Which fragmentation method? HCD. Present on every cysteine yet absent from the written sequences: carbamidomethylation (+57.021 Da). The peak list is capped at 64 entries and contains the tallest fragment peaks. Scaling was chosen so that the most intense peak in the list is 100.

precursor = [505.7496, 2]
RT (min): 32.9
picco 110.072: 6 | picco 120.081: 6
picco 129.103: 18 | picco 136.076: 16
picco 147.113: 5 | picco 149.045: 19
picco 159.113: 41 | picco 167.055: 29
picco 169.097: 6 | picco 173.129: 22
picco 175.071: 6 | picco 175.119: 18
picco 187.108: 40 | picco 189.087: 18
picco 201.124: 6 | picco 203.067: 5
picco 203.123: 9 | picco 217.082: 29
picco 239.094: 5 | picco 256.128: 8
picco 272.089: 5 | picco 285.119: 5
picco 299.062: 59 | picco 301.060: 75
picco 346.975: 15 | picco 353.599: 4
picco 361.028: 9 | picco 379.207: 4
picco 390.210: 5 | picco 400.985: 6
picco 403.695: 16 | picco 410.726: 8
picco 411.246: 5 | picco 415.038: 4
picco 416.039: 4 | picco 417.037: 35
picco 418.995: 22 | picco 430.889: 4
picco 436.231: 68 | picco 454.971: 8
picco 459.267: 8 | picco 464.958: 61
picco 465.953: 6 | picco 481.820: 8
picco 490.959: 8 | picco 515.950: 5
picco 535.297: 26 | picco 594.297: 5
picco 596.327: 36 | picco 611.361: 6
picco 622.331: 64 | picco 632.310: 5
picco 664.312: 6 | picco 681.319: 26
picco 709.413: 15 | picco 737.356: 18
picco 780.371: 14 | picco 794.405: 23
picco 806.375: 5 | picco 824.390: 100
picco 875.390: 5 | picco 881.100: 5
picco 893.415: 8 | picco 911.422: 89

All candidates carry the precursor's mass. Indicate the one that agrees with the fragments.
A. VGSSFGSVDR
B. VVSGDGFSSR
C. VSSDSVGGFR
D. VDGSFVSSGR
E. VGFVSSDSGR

The peptide is VSSDSVGGFR (C). b and y ions matched: 2 for A, 2 for B, 9 for C, 2 for D and 2 for E.

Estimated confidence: very high, 99%
Assignments:
824.390 y8
911.422 y9
436.231 y4
622.331 y6
159.113 a2
187.108 b2
535.297 y5
737.356 y7
175.119 y1
403.695 y8-H2O++
893.415 y9-H2O
256.128 b3-H2O
120.081 imm F
169.097 b2-H2O
175.071 internal-SS
203.067 internal-SD
806.375 y8-H2O
379.207 y3